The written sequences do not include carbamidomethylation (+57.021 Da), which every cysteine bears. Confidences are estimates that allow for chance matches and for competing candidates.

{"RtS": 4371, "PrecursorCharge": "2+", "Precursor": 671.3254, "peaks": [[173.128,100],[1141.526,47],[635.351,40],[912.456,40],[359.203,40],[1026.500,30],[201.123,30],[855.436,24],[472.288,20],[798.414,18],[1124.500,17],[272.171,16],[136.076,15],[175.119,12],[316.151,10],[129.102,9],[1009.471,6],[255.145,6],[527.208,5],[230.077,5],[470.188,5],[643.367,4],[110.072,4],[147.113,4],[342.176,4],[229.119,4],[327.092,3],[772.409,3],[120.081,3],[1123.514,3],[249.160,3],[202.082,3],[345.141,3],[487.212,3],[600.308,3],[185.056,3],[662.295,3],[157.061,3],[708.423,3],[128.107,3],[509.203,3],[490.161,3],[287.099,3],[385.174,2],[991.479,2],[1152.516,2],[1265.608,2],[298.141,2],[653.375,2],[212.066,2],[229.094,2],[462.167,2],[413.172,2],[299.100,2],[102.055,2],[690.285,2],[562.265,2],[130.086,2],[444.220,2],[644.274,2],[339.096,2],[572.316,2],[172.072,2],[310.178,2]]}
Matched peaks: [(175.119, "y1"), (272.171, "y2"), (359.203, "y3"), (472.288, "y4"), (635.351, "y5"), (798.414, "y6"), (855.436, "y7"), (912.456, "y8"), (1026.500, "y9"), (1141.526, "y10"), (201.123, "b2"), (316.151, "b3"), (487.212, "b5"), (255.145, "y2-NH3"), (342.176, "y3-NH3"), (1009.471, "y9-NH3"), (1123.514, "y10-H2O"), (1124.500, "y10-NH3"), (562.265, "y10-H2O(2+)"), (298.141, "b3-H2O"), (470.188, "b5-NH3"), (527.208, "b6-NH3"), (173.128, "a2"), (172.072, "int(NG)"), (202.082, "int(DN-CO)"), (229.094, "int(NGG)"), (229.119, "int(LD)"), (230.077, "int(DN)"), (287.099, "int(DNG)"), (136.076, "imm. Y")]
ID: SLDNGGYYISPR
How sure: very strong, 99%
Molecular formula: C59H88N16O20 | Precursor error: +0.1 ppm | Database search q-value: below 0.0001 | Observed mass: 1340.636 Da | Order taken from the database: S1-L2

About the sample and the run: The sample was taken from Mus musculus. Digest: trypsin.